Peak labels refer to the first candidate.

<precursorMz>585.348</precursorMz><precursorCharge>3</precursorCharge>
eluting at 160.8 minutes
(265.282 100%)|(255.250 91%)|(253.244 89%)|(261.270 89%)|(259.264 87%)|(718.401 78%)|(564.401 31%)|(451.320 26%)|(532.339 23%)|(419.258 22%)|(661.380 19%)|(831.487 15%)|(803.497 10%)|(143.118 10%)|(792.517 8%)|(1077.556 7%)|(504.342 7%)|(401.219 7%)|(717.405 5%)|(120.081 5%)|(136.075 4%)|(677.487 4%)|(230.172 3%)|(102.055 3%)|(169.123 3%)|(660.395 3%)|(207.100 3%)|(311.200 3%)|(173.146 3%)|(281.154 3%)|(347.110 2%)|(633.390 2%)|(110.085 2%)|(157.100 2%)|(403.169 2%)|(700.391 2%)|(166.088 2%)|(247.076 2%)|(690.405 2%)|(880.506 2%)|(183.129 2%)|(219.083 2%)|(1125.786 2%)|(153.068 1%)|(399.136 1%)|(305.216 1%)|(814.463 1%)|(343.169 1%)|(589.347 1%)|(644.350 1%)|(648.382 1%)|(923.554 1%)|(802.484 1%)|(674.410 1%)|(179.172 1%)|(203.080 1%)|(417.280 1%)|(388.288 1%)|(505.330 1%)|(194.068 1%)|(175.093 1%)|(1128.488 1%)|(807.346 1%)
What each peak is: [(102.06, "immonium E"), (305.22, "intact tag"), (419.26, "b1"), (451.32, "y1"), (504.34, "a2"), (532.34, "b2"), (564.40, "y2"), (633.39, "a3"), (644.35, "b3-NH3"), (661.38, "b3"), (677.49, "y3"), (690.41, "a4"), (700.39, "b4-H2O"), (718.40, "b4"), (792.52, "y4"), (803.50, "a5"), (814.46, "b5-NH3"), (831.49, "b5"), (923.55, "y5"), (1077.56, "b7")]
Match: (+304.21)-NLEGIMDILK(+304.21) (0.99)
Formula: C66[13C]14H138N14[15N]4O22S; Theoretical neutral mass: 1753.0305 Da; Cleavages seen: 9 of 9; Organism: Cricetulus griseus; Measured neutral mass: 1753.022 Da; Residues the ladder does not order: none

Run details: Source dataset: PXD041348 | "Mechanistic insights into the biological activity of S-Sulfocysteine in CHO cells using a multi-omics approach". The sample was sourced from Cricetulus griseus. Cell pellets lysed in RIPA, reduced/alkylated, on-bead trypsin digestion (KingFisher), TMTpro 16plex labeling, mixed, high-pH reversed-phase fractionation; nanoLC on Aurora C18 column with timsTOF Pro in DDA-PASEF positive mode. Sample details: run type: fraction series; strain: CHO-K1 GS; material: cells; extract: tryptic peptides, high pH reversed-phase fraction; fraction: fraction 3. The protease used was trypsin. Instrument = timsTOF Pro.